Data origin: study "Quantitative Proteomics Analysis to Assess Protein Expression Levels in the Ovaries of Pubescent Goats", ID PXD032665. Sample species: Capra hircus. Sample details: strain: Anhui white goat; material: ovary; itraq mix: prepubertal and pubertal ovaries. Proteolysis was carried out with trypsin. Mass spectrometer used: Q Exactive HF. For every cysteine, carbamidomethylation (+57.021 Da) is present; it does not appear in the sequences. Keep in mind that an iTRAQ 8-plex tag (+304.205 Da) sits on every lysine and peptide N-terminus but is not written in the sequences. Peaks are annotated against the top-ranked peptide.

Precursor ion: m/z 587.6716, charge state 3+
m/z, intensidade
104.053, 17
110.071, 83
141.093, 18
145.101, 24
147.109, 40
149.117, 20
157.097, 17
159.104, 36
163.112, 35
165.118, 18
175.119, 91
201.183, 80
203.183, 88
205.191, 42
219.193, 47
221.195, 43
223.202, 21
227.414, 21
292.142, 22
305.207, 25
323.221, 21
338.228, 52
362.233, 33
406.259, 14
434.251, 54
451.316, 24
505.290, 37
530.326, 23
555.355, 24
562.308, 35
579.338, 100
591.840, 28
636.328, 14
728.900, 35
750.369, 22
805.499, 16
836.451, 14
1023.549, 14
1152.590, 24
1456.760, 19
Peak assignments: y1 +R (175.119) | y5 (579.338) | b1 +E (434.251) | b2 +A (505.290) | b3 +M (636.328) | b4 +N (750.369) | b5²⁺ +K (591.840) | y5-NH3 (562.308) | b8-NH3 (1456.760) | b8-NH3²⁺ (728.900) | a1 (406.259) | imm. M (104.053) | imm. H (110.071)
Interpretation: EAMNKPGHLR
Posterior probability: 0.99
Intensity explained: 40%; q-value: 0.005